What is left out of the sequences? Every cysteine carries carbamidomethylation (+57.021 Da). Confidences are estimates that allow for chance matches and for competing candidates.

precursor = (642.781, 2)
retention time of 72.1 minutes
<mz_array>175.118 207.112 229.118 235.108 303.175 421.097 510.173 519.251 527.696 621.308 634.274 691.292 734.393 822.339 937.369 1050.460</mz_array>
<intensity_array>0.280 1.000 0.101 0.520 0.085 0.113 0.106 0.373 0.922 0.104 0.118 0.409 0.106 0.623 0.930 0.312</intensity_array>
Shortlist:
* AYIDMGDSEGAR	very high, 99%
PTMs: none
Molecular formula: C52H81N15O21S
Monoisotopic mass: 1283.5452 Da
Share of listed intensity explained: 78%
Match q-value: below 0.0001
Measured neutral mass: 1283.547 Da
Order not fixed by the main ion series: A1-Y2, S8-E9, G10-A11
Annotation: a2 207.112, y9 937.369, y8 822.339, b2 235.108, y7 691.292, y5 519.251, y10 1050.460, y1 175.118, y6 634.274, int(ID) 229.118, y3 303.175

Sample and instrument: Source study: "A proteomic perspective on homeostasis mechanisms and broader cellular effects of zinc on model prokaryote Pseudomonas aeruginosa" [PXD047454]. The analysed material came from Pseudomonas aeruginosa PAO1. Sample conditions: material: cells; medium: M9 minimal medium; time: 16 h (mid-log phase). The digestion used trypsin. The experiment used Q Exactive as its mass spectrometer.